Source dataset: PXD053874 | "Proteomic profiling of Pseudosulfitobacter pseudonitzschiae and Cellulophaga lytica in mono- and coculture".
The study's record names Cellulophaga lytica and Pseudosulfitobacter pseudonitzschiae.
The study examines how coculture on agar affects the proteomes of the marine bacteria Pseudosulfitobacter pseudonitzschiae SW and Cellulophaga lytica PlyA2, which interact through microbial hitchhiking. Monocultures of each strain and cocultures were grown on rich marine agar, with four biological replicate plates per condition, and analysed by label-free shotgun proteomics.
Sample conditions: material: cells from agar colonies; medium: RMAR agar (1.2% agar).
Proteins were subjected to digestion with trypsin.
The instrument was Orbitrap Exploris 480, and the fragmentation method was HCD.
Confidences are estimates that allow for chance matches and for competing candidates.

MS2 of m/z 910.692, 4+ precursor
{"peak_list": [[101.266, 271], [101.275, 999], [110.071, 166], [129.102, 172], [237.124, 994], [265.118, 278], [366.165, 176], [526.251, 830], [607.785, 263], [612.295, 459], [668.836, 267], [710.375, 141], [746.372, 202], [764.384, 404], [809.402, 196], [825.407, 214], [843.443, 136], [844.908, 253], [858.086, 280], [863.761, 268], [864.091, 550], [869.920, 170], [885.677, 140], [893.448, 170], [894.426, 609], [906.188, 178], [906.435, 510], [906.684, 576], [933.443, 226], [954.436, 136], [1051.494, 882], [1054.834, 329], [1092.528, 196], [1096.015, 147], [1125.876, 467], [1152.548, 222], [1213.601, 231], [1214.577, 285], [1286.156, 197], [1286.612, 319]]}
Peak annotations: y6 (710.375); y7 (825.407); y8 (954.436); y9 (1051.494); y9++ (526.251); y10 (1214.577); y10++ (607.785); y15++ (869.920); y19++ (1096.015); y20++ (1152.548); y29+++ (1125.876); b2 (265.118); b3 (366.165); b7 (843.443); b10++ (612.295); b11++ (668.836); b21++ (1213.601); b21+++ (809.402); b22+++ (863.761); y1-H2O (129.102); b22-NH3++ (1286.612); a2 (237.124); prec-H2O++++ (906.188); prec-NH3++++ (906.435); H immonium (110.071); b22+++ iso1 (864.091); prec-NH3++++ iso1 (906.684)
Proposed sequence: TYTINHIHQDILEDAHHTSAKYPEDVSEFTK (90%)
PTMs: none
Chemical formula: C161H239N43O54
Calculated monoisotopic mass: 3638.7278 Da
Share of listed intensity explained: 68%
Measured neutral mass: 3638.739 Da
Stretches of unproven order: T1-Y2, I4-I7, H8-D10, E13-H16, H17-K21, V26-K31